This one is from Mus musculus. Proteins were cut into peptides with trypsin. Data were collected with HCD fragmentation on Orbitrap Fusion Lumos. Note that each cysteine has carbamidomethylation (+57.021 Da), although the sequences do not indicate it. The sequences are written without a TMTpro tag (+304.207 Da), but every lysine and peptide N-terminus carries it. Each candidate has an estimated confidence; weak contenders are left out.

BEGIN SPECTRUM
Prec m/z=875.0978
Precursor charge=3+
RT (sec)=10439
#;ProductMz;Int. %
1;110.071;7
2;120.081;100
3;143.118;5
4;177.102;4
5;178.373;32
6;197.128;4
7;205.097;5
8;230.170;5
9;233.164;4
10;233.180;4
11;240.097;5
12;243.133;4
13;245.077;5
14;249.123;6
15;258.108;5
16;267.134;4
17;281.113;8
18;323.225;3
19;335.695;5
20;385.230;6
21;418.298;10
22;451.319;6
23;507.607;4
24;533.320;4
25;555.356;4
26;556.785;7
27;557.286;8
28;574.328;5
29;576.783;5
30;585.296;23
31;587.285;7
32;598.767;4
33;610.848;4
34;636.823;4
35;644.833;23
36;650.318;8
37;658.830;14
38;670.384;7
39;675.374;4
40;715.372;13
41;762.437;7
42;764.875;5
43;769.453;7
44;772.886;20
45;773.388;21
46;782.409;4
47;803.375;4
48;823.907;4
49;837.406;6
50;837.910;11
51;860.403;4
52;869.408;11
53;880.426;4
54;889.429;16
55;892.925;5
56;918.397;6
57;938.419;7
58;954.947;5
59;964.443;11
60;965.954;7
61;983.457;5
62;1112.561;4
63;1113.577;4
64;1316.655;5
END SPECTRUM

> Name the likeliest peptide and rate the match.
LHDVNNDGFLDEQELEALFT
Match confidence: 99%
Also possible: nothing close

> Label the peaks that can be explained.
110.071 imm(H)
120.081 imm(F)
177.102 internal GF-CO
205.097 internal GF
240.097 internal EQ-H2O
243.133 internal EL
245.077 internal DE
249.123 y2-H2O
258.108 internal EQ
267.134 y2
335.695 b3^2
385.230 b4^2
418.298 b1
555.356 b2
556.785 b7^2
557.286 b7^2 M+1
576.783 b8-NH3^2
585.296 b8^2
650.318 b9-NH3^2
658.830 b9^2
670.384 b3
675.374 y6-H2O
715.372 b10^2
769.453 b4
772.886 b11^2
773.388 b11^2 M+1
837.406 b12^2
837.910 b12^2 M+1
892.925 b13-NH3^2
965.954 b14^2
1112.561 b7
1316.655 b9

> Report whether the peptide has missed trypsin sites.
No missed sites.

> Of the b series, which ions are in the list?
b1, b2, b3, b4, b7, b8, b9, b10, b11, b12 and b14.

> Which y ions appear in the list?
y2.